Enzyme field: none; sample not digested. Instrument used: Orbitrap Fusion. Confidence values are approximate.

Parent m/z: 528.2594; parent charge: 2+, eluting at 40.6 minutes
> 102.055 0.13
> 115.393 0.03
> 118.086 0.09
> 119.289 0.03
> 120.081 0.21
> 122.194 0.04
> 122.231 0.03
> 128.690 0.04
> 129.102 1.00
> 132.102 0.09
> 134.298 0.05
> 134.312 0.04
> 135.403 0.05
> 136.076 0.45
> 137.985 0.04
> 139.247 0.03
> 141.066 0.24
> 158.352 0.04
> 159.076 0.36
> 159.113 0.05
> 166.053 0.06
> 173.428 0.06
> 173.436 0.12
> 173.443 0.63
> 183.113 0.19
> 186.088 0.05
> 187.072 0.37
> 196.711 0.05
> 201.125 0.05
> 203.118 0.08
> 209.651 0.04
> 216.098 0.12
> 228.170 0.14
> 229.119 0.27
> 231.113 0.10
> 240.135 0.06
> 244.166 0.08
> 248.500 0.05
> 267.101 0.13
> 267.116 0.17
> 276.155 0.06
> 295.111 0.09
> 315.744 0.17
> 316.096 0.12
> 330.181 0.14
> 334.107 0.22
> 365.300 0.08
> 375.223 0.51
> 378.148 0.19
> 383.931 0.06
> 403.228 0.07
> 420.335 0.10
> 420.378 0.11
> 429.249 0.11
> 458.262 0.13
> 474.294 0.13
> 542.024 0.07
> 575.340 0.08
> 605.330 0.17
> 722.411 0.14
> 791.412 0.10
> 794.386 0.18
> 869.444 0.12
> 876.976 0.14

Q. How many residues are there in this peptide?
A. Length: 9 residues.

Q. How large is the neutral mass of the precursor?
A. 1054.504 Da = 2 × (m/z − 1.00728).

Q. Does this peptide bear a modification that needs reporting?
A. Yes. Mods: oxidation on M3.

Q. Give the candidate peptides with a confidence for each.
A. GEM(+15.99)FTVKEV (confidence 99%)

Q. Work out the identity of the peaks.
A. 118.086 -> y1, 375.223 -> y3, 474.294 -> y4, 575.340 -> y5, 722.411 -> y6, 869.444 -> y7, 187.072 -> b2, 334.107 -> b3, 229.119 -> y2-H2O, 316.096 -> b3-H2O, 159.076 -> a2, 458.262 -> int TVKE, 102.055 -> imm(E), 120.081 -> imm(F)

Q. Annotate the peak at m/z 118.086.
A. m/z 118.086 represents y1, namely the last residue (V), charge 1+.

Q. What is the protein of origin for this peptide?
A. Protein Mdm4 (MDM4, O15151), residues 44 to 52.